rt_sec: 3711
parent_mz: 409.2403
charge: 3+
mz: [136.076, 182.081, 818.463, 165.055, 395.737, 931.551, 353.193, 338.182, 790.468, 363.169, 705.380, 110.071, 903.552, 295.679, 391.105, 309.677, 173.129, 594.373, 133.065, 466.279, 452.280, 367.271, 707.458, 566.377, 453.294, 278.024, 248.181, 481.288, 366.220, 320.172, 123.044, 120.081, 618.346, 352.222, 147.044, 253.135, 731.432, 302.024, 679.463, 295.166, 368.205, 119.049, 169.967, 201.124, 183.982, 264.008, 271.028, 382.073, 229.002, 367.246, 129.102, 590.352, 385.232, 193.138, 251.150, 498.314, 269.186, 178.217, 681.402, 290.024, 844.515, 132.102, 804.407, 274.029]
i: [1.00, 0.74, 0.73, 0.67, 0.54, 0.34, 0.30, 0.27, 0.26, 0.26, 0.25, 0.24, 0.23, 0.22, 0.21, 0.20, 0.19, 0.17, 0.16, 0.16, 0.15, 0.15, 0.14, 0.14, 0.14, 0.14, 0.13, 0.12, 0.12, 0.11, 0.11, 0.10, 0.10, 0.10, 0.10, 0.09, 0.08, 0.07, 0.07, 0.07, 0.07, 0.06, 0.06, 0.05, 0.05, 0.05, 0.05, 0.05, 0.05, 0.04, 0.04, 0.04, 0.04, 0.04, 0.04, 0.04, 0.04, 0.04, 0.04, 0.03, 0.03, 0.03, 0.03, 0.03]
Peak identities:
182.081 y1
295.166 y2
201.124 b2
338.182 b3
705.380 b6
353.193 b6++
818.463 b7
931.551 b8
466.279 b8++
618.346 y5-NH3
320.172 b3-H2O
173.129 a2
790.468 a7
903.552 a8
251.150 int LH
368.205 int PRN
481.288 int PRNL
594.373 int PRNLI
707.458 int PRNLIL
110.071 immonium H
136.076 immonium Y
Possible identities:
#1 SLHPRNLILY [0.99]
PTMs: none
Elemental formula: C57H92N16O14
Monoisotopic mass: 1224.6979 Da
Explained intensity: 54%
Protein match: Fibrinogen gamma chain (FGG, P02679)
Residues: 4-13
Order not shown by the fragments: S1-L2, P4-N6

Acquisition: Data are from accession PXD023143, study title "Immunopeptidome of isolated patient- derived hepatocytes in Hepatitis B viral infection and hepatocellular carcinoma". Organism of origin: Homo sapiens. The sample: extract: HLA-I bound peptides (immunoprecipitation). The peptides were analyzed without enzymatic digestion. The measurements used Orbitrap Fusion Lumos as the mass spectrometer and HCD for fragmentation.